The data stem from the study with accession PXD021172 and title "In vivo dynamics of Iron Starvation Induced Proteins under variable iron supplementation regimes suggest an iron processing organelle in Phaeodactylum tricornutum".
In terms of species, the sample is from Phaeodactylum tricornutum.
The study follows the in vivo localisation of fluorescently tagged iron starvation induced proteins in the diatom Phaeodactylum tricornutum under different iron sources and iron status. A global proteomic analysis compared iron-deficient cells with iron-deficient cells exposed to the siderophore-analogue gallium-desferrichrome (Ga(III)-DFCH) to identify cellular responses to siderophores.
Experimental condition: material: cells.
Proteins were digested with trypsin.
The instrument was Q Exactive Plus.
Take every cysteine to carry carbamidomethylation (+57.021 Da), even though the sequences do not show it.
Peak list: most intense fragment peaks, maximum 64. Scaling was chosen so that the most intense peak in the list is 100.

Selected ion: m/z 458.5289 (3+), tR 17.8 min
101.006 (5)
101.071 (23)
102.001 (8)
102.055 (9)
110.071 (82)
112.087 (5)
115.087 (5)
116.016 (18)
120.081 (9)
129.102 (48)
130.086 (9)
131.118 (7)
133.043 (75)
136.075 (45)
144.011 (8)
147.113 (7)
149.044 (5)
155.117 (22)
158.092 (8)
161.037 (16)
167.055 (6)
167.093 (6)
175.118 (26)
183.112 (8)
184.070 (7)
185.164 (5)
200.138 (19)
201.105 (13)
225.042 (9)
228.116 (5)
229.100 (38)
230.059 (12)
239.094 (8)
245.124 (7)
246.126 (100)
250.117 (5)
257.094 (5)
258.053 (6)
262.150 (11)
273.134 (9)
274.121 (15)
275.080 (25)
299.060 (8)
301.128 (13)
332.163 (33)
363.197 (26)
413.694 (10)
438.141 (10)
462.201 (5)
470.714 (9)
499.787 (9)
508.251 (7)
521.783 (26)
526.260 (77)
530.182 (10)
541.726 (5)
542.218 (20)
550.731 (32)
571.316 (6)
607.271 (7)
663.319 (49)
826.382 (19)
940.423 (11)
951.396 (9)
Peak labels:
- a2, 246.126
- imm. H, 110.071
- y4, 526.260
- a1, 133.043
- y5, 663.319
- imm. Y, 136.075
- y5²⁺, 332.163
- y8²⁺, 550.731
- y1, 175.118
- y3, 363.197
- CN internal, 275.080
- y8-NH3²⁺, 542.218
- y6, 826.382
- b2, 274.121
- YH internal, 301.128
- y7, 940.423
- y2, 262.150
- b4-H2O, 530.182
- CNY internal, 438.141
- y6²⁺, 413.694
- YH-CO internal, 273.134
- y7²⁺, 470.714
- y1-NH3, 158.092
- y4-H2O, 508.251
- y9²⁺, 607.271
- y2-NH3, 245.124
- imm. R-NH3, 112.087
- y7-NH3²⁺, 462.201
- y8-H2O²⁺, 541.726
Assignment: CLCNYHYTSR, 99%
PTMs: only the fixed ones; Error: -0.3 ppm; Matched intensity: 65%; Protein's organism: Phaeodactylum tricornutum; Order not shown by the fragments: none